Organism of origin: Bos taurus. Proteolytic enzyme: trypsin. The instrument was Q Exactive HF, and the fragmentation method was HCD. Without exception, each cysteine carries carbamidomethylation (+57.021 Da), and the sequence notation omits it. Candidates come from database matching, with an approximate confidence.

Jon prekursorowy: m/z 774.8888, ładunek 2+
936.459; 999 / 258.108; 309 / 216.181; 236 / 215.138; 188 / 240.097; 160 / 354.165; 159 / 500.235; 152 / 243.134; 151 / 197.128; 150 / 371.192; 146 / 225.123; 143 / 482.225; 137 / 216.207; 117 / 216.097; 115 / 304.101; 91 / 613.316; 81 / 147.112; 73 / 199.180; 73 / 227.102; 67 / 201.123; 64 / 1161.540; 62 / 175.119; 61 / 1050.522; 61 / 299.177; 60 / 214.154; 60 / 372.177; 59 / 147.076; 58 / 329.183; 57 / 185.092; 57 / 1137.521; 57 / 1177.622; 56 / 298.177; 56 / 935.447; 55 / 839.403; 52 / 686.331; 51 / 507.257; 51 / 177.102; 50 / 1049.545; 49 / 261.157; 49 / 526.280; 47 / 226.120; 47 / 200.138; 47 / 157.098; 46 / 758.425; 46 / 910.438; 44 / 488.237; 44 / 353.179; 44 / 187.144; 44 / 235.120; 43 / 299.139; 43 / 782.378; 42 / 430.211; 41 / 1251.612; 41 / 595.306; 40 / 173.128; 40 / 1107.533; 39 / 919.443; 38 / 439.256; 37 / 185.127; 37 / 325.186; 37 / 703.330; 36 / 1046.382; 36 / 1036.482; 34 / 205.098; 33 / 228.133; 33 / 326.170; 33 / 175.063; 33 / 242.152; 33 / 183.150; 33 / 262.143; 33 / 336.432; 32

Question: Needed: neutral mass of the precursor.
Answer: 1547.763 Da, the result of (m/z minus 1.00728) times 2.

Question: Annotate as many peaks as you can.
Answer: y1 147.112 | y4 507.257 | y6 782.378 | y7 839.403 | y8 936.459 | y9 1049.545 | y10 1177.622 | b2 243.134 | b3 372.177 | b4 500.235 | b5 613.316 | y8-NH3 919.443 | b2-H2O 225.123 | b3-H2O 354.165 | b4-H2O 482.225 | b5-H2O 595.306 | a2 215.138 | internal LS-CO 173.128 | internal GF-CO 177.102 | internal LS 201.123 | internal GF 205.098 | internal EQ-H2O 240.097 | internal EQ 258.108 | internal LEQ-H2O 353.179 | internal LEQ 371.192

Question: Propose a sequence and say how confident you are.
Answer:
1. ELEQIPGFQCLSK 0.99